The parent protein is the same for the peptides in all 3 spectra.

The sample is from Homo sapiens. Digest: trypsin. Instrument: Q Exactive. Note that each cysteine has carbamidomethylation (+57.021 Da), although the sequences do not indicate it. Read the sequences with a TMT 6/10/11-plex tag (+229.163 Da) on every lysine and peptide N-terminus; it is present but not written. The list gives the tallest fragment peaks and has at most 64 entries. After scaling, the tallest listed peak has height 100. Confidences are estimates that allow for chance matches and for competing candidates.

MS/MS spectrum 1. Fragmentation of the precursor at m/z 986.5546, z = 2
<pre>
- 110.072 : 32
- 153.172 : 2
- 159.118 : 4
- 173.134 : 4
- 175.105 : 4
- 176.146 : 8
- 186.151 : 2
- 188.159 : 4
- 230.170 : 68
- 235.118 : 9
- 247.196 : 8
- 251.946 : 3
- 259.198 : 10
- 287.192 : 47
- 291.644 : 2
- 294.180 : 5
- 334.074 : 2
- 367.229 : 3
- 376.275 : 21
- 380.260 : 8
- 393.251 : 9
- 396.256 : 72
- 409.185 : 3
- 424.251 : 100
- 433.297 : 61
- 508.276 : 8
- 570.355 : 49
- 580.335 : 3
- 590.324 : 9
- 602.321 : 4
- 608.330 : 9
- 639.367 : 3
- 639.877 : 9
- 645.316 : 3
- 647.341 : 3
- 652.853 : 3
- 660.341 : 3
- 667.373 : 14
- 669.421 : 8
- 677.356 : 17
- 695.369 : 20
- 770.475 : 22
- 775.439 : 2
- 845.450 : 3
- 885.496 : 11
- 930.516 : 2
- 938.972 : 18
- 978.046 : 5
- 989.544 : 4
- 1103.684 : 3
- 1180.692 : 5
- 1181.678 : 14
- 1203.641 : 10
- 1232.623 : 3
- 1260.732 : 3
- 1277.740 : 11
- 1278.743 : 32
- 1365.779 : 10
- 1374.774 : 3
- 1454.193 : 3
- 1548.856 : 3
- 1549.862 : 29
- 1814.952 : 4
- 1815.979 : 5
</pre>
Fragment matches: 424.251 = b2 | 396.256 = a2 | 230.170 = intact tag | 433.297 = y2 | 570.355 = y3 | 287.192 = b1 | 110.072 = imm. H | 770.475 = y5 | 376.275 = y1 | 695.369 = b5 | 677.356 = b5-18 | 667.373 = a5 | 885.496 = y6 | 1277.740 = y10 | 259.198 = a1 | 393.251 = int(PPVV) | 590.324 = b4-18 | 608.330 = b4 | 235.118 = int(HP) | 508.276 = int(PPVVD) | 669.421 = y4 | 294.180 = int(PPV) | 1180.692 = y9 | 978.046 = prec-17^2 | 639.367 = y10^2 | 580.335 = a4 | 1260.732 = y10-17 | 1548.856 = y13 | 409.185 = int(HPSS)
Proposed peptide: GHPSSPPVVDTVHGK (prob. 99%)

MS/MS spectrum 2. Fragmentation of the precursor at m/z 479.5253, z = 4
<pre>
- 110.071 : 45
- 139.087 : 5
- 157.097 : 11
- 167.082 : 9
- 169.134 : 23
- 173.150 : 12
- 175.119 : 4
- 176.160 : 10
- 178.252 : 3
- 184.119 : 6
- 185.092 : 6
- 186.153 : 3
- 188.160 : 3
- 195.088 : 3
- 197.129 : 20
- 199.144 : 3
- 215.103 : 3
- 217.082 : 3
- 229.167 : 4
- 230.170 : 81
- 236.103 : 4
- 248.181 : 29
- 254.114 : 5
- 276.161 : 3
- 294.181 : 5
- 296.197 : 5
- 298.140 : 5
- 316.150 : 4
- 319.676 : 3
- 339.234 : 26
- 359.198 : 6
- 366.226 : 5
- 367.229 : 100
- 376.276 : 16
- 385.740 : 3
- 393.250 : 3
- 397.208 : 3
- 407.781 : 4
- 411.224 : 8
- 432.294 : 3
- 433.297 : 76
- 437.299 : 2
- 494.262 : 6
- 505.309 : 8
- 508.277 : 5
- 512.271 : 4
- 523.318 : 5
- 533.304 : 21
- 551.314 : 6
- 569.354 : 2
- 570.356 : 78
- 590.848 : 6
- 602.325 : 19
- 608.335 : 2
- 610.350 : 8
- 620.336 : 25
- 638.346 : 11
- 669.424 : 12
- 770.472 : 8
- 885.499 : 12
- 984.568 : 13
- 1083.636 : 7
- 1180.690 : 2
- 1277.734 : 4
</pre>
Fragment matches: 367.229 = b1 | 230.170 = intact tag | 570.356 = y3 | 433.297 = y2 | 110.071 = imm. H | 339.234 = a1 | 620.336 = b4-18 | 169.134 = int(PV-28) | 533.304 = b3-18 | 197.129 = int(PV) | 376.276 = y1 | 984.568 = y7 | 885.499 = y6 | 669.424 = y4 | 638.346 = b4 | 157.097 = int(PS-28) | 167.082 = int(PS-18) | 770.472 = y5 | 411.224 = int(PVVD) | 610.350 = a4 | 1083.636 = y8 | 590.848 = y9^2 | 185.092 = int(PS) | 359.198 = b5-18^2 | 551.314 = b3 | 184.119 = b1^2 | 294.181 = int(PPV) | 296.197 = int(PVV) | 298.140 = int(VDT-18) | 508.277 = int(PPVVD) | 523.318 = a3 | 512.271 = int(PVVDT) | 1277.734 = y10 | 316.150 = int(VDT) | 199.144 = int(VV) | 217.082 = int(DT) | 215.103 = int(VD) | 393.250 = int(PPVV) | 195.088 = int(HG) | 319.676 = b4^2 | 385.740 = y5^2 | 276.161 = b3^2 | 1180.690 = y9
Proposed peptide: HPSSPPVVDTVHGK (prob. 99%)

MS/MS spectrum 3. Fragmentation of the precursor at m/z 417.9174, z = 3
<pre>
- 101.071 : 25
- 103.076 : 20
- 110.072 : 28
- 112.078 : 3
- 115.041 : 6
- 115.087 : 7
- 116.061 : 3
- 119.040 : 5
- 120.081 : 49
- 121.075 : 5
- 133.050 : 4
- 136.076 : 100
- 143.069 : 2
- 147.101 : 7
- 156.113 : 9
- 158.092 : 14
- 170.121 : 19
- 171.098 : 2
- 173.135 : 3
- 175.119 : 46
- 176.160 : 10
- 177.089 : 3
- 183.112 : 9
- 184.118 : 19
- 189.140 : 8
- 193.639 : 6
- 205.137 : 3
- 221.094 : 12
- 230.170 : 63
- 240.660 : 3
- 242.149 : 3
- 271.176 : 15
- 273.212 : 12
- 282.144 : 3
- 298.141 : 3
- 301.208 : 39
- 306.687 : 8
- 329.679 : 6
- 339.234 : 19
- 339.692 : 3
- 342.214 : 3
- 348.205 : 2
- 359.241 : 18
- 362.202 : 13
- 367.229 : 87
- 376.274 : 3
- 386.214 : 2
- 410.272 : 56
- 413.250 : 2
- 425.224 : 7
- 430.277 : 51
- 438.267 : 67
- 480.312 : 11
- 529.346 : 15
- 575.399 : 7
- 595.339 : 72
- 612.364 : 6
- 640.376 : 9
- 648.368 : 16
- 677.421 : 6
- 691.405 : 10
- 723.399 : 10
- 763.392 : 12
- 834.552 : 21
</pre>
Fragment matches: 367.229 = b1 | 595.339 = b3 | 230.170 = intact tag | 430.277 = y4 | 175.119 = y1 | 110.072 = imm. H | 101.071 = imm. Q | 339.234 = a1 | 184.118 = b1^2 | 359.241 = y3 | 529.346 = y5 | 271.176 = y2-17 | 158.092 = y1-17 | 362.202 = b4^2 | 480.312 = b2 | 723.399 = b4 | 640.376 = y6-17 | 342.214 = y3-17 | 240.660 = b2^2 | 242.149 = int(VAA) | 413.250 = y4-17
Proposed peptide: HLDQVAALR (prob. 99%)

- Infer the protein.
  Liver carboxylesterase 1 (CES1, P23141).

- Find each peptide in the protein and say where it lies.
  GHPSSPPVVDTVHGK (18-32), HPSSPPVVDTVHGK (19-32), HLDQVAALR (191-199).

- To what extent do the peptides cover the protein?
  4% coverage, from 24 of 567 residues.